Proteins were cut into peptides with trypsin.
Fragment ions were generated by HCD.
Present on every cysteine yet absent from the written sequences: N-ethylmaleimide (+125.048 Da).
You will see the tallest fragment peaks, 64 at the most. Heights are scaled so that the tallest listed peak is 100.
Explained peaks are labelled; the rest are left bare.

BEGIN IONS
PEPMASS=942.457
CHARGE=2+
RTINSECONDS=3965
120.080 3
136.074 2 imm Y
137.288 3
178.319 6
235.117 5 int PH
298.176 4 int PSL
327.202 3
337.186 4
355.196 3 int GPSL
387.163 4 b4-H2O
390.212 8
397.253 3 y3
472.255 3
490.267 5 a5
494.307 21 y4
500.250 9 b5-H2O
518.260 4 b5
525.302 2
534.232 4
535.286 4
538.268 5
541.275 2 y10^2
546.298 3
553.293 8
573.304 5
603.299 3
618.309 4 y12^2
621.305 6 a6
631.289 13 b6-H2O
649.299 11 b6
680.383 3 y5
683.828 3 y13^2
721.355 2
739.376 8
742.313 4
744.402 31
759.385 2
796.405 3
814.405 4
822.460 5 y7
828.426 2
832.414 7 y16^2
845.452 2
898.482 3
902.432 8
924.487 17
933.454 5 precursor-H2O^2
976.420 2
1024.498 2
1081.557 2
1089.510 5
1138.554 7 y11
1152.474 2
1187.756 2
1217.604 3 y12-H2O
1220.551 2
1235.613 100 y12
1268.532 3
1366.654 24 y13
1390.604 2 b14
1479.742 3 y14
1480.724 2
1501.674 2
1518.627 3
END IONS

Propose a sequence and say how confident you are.
YGPSLMPGGSN[Deamidated]AAWPHIK
Confidence: probable, 95%

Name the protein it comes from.
6-phosphogluconate dehydrogenase, decarboxylating (AAT19DRAFT_15167, A0A2T0A6H7, Rhodotorula toruloides), residues 139 to 156 (other genes whose proteins hold it: 2).

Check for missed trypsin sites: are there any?
No missed cleavages.